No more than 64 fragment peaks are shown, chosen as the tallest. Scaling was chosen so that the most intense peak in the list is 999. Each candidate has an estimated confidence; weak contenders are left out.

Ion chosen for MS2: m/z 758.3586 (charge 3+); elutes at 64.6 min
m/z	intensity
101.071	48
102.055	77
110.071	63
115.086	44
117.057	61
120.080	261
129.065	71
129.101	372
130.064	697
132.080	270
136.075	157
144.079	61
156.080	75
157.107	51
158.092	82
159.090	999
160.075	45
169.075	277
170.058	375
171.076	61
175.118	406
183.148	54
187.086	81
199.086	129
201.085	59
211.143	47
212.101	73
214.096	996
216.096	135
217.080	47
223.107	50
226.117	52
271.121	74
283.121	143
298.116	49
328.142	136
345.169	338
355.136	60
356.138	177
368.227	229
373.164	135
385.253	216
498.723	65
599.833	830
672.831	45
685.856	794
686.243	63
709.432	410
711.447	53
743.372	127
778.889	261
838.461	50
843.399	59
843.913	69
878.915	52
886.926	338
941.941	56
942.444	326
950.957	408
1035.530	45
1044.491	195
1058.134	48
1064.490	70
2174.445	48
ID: WWQSEADGDFGREPNIPLR (almost certain)
Mods: none
Formula: C102H145N29O31
Error: -5.3 ppm
From protein: Uncharacterized protein (SCO6019, O69849)
Location: 215-233
Species: Streptomyces coelicolor
Measured neutral mass: 2272.054 Da
Fragment matches: 175.118 (y1), 385.253 (y3), 709.432 (y6), 599.833 (y10^2), 685.856 (y12^2), 743.372 (y13^2), 778.889 (y14^2), 886.926 (y16^2), 950.957 (y17^2), 373.164 (b2), 157.107 (y1-18), 158.092 (y1-17), 368.227 (y3-17), 941.941 (y17-18^2), 942.444 (y17-17^2), 345.169 (a2), 183.148 (internal IP-28), 201.085 (internal EA), 211.143 (internal IP), 212.101 (internal PN), 216.096 (internal QS), 217.080 (internal SE), 101.071 (immonium Q), 102.055 (immonium E), 120.080 (immonium F), 159.090 (immonium W)

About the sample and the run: The sample was prepared from Streptomyces coelicolor A3(2). The study tests whether the antibiotic-responsive transcription factor WblC (WhiB7) changes the protein composition of ribosomes during tetracycline stress in Streptomyces coelicolor. 70S ribosome fractions from untreated wild type, tetracycline-treated wild type and tetracycline-treated ΔwblC cells were compared by label-free quantitative proteomics. Sample details: strain: A3(2); material: 70S ribosome fraction; genotype: wild type; treatment: untreated. Enzymatic digestion was performed using trypsin. The instrument in this experiment was Q Exactive; ions were fragmented by HCD.